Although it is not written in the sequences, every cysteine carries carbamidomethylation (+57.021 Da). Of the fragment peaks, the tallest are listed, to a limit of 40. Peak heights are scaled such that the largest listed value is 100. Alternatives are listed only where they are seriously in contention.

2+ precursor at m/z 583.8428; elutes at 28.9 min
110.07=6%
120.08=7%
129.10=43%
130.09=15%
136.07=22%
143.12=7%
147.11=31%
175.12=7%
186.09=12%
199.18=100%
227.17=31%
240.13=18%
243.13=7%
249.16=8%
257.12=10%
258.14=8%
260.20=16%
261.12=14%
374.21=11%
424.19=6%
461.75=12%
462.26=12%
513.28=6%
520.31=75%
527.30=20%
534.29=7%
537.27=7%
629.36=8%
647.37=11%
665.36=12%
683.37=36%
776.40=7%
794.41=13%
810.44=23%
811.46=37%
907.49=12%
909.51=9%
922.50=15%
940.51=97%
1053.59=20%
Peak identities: [(147.11, "y1 +K"), (260.20, "y2 +L"), (520.31, "y4 +PY"), (683.37, "y5 +Y"), (811.46, "y6 +K"), (940.51, "y7 +E"), (1053.59, "y8 +I"), (527.30, "y8^2"), (227.17, "b2 +II"), (647.37, "b5 +EKY"), (907.49, "b7 +PY"), (129.10, "y1-H2O"), (130.09, "y1-NH3"), (922.50, "y7-H2O"), (461.75, "y7-H2O^2"), (629.36, "b5-H2O"), (199.18, "a2"), (240.13, "internal-EK-H2O"), (243.13, "internal-IE"), (258.14, "internal-EK"), (261.12, "internal-YP"), (374.21, "internal-PYL"), (424.19, "internal-YPY"), (534.29, "internal-IEKY"), (537.27, "internal-YPYL"), (136.07, "imm Y"), (462.26, "y7-H2O^2+i")]
Likeliest peptide: IIEKYPYLK (99%)
Calculated mass: 1165.6747 Da | Matched intensity: 84% | Taxon: Flavobacterium johnsoniae | Measured neutral mass: 1165.671 Da

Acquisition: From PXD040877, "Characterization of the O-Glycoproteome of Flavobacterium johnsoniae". The sample was sourced from Flavobacterium johnsoniae UW101. Recorded for this sample: strain: UW101; extract: SDS-PAGE gel bands, trypsin digest. Digestion was done with trypsin. Data acquired on Orbitrap Fusion Lumos.